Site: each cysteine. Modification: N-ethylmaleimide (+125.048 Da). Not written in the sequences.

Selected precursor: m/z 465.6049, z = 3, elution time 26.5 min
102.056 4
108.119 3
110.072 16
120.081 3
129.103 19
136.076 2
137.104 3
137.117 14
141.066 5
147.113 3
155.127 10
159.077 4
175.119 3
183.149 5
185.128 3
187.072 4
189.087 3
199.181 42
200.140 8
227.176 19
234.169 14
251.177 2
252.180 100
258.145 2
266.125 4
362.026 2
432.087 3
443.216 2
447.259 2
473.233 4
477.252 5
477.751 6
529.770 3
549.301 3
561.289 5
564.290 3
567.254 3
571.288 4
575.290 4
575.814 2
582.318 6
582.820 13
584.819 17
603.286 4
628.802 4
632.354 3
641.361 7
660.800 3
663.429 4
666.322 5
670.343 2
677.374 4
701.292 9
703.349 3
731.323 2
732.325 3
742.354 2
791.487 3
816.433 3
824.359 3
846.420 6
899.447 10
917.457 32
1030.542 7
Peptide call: ILAGTAEHVK[+8.0142]DPK[+8.0142]
ID confidence: 65%
Next best: none of these, probability 35%
Fragment assignments:
mz,ion
252.18,y2
199.18,a2
227.18,b2
584.82,y11++
110.07,imm H
137.12,y1-H2O
234.17,y2-H2O
155.13,y1
641.36,y12++
141.07,GT-H2O internal
159.08,GT internal
102.06,imm E
632.35,y12-H2O++
549.30,y10++
185.13,LA internal
575.81,y11-H2O++

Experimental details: This one is from Drosophila melanogaster. Conditions of this sample: strain: S2R+; material: cells; silac mix: Hakai knockdown (heavy) vs lacZ control knockdown (light), forward. Proteins were subjected to digestion with trypsin. Mass spectrometer Q Exactive Plus, fragmentation HCD.